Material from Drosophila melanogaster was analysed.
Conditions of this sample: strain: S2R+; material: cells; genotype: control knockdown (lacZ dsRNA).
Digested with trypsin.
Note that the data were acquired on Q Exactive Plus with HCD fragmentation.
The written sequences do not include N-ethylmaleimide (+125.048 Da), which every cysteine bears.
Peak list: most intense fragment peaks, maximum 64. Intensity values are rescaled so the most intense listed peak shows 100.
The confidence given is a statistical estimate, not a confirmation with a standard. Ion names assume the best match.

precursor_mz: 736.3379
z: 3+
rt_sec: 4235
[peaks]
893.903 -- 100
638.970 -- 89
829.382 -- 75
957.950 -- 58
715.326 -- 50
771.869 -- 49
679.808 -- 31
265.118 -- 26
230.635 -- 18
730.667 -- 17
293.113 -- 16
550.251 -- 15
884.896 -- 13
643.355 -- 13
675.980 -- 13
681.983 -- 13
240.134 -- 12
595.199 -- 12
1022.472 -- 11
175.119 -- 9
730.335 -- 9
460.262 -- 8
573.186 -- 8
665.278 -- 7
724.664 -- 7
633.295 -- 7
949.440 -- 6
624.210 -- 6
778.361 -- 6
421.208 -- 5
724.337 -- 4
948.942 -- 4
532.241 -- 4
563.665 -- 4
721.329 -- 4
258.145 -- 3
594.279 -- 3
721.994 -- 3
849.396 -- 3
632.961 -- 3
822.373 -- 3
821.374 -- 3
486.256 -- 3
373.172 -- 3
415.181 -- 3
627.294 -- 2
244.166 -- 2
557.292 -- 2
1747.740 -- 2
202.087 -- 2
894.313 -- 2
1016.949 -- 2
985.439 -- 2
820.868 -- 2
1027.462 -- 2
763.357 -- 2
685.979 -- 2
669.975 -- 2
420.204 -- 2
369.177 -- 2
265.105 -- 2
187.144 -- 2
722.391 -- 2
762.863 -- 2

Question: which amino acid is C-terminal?
It is arginine (R).

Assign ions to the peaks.
y(15)++ 893.903
y(16)+++ 638.970
y(14)++ 829.382
y(16)++ 957.950
y(12)++ 715.326
y(13)++ 771.869
y(11)++ 679.808
a(2) 265.118
y(3)++ 230.635
p-NH3+++ 730.667
b(2) 293.113
b(4) 550.251
y(15)-H2O++ 884.896
y(17)+++ 681.983
int(EK-H2O) 240.134
y(17)++ 1022.472
y(1) 175.119
p-H2O+++ 730.335
y(3) 460.262
b(5) 665.278
y(16)-NH3++ 949.440
b(6) 778.361
b(3) 421.208
y(16)-H2O++ 948.942
b(4)-H2O 532.241
y(5)-NH3 721.329
int(EK) 258.145
y(9)++ 594.279
b(7) 849.396
y(6)-NH3 822.373
y(14)-NH3++ isotope 821.374
int(KEDL) 486.256
int(KED) 373.172
b(15) 1747.740
b(17)++ 1016.949
y(7)-NH3 985.439
y(14)-NH3++ 820.868
y(13)-NH3++ 763.357
y(6)++ 420.204
y(13)-H2O++ 762.863

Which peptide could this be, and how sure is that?
YEKEDLAGNGQYTYDRER (0.99)